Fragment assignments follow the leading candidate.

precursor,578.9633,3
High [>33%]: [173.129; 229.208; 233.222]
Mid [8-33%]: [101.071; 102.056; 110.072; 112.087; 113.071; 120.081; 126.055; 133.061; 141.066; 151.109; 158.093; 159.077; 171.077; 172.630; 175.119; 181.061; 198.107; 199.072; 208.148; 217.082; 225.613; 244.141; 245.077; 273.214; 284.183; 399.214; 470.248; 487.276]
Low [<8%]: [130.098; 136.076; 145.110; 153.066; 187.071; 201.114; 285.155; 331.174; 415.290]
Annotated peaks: 175.119 -> y1 +R; 151.109 -> b1(2+) +(itraq4)-R; 487.276 -> b3 +AD; 244.141 -> b3(2+); 158.093 -> y1-NH3; 470.248 -> b3-NH3; 273.214 -> a1; 101.071 -> imm Q; 102.056 -> imm E; 112.087 -> imm R-NH3; 145.110 -> cleaved tag
Proposed peptides:
- (itraq4)-RADQLADESLESTR (tentative)
Measured neutral mass: 1733.868 Da

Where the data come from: In terms of species, the sample is from Mus musculus. Sample details: strain: 129S1 background; material: striatal synaptosomes; itraq channels: wild type and Igf2 enhancer knockout striatum pools. Peptides were produced with trypsin as the protease. Which instrument? Q Exactive.